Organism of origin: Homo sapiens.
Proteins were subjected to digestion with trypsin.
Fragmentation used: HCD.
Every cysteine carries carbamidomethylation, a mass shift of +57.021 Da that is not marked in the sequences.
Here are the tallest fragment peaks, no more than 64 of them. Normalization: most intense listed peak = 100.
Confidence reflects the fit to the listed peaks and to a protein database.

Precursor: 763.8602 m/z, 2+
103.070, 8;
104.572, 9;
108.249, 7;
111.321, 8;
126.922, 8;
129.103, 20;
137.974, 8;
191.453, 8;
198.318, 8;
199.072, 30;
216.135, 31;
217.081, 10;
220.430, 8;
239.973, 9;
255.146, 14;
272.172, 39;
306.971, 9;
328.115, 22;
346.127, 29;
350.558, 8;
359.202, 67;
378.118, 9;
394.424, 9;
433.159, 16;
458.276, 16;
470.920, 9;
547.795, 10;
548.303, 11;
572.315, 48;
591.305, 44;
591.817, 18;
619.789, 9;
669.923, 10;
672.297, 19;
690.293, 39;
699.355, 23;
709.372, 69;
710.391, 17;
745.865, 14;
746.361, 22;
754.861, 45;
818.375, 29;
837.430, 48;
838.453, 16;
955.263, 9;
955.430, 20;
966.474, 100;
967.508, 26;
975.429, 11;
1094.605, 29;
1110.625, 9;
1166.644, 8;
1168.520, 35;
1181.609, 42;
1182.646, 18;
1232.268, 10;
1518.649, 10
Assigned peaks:
mz,ion
272.17,y2 +PR
359.20,y3 +S
458.28,y4 +V
572.32,y5 +N
709.37,y6 +H
837.43,y7 +Q
966.47,y8 +E
547.80,y9²⁺ +K
1181.61,y10 +S
591.31,y10²⁺
699.36,y12²⁺ +SE
217.08,b2 +[Acetyl]-SS
346.13,b3 +E
433.16,b4 +S
690.29,b6 +KE
955.43,b8 +QH
1168.52,b10 +NV
255.15,y2-NH3
199.07,b2-H2O
328.12,b3-H2O
754.86,p-H2O²⁺
216.14,int(SK)
Best candidate: [Acetyl]-SSESKEQHNVSPR - 99%
PTMs: acetylation on the N-terminus | Error: -4.1 ppm | Bonds covered: 11 of 12 | From protein: Sulfate transporter (SLC26A2, P50443) | Protein positions: 2-14 | Neutral mass: 1525.706 Da